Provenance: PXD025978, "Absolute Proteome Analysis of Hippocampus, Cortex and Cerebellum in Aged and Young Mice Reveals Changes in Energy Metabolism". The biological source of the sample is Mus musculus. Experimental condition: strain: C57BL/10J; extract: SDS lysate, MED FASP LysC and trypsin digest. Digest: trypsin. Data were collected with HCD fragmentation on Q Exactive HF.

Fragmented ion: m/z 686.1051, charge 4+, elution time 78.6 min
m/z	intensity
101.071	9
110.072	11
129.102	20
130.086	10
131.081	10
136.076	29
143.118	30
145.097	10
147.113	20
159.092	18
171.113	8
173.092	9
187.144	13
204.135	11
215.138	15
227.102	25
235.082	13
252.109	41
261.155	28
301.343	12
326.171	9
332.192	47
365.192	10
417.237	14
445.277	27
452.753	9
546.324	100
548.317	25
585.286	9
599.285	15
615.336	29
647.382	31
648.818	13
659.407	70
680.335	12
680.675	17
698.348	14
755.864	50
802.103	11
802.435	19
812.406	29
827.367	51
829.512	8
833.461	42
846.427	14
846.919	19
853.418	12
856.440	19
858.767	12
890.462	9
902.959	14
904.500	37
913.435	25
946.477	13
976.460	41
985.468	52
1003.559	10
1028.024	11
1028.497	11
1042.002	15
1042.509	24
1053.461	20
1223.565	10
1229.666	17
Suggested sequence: SADTQSISRNHVVDISDSGLITIAGGK (99%)
Theoretical neutral mass: 2740.3992 Da; Error: -2.9 ppm; Share of listed intensity explained: 53%; Bonds covered: 15 of 26; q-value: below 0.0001; Taxon: Mus musculus; Neutral mass: 2740.391 Da; Order not shown by the fragments: S1-H11, S16-D17
Marked peaks: 546.32: y6, 659.41: y7, 985.47: b19^2, 755.86: b14^2, 332.19: y4, 976.46: b19-H2O^2, 143.12: GL-CO internal, 812.41: b15^2, 261.16: y3, 445.28: y5, 913.44: b17^2, 1042.51: b20^2 M+1, 147.11: y1, 129.10: y1-H2O, 846.92: b16-H2O^2, 215.14: IT internal, 1042.00: b20^2, 599.29: b11^2, 698.35: b13^2, 187.14: IT-CO internal, 648.82: b12^2, 204.14: y2, 110.07: H immonium, 131.08: y3^2, 130.09: y1-NH3, 101.07: Q immonium, 171.11: GL internal, 829.51: y9
Probable second peptide in the scan: NHIEDFAPEVAWVTRSGK/3 at m/z 686.01, with 252.11: b2, 365.19: b3, 548.32: y5, 647.38: y6, 827.37: b7, 833.46: y7, 904.50: y8, 1053.46: b9, 1223.57: b11, 1229.67: y11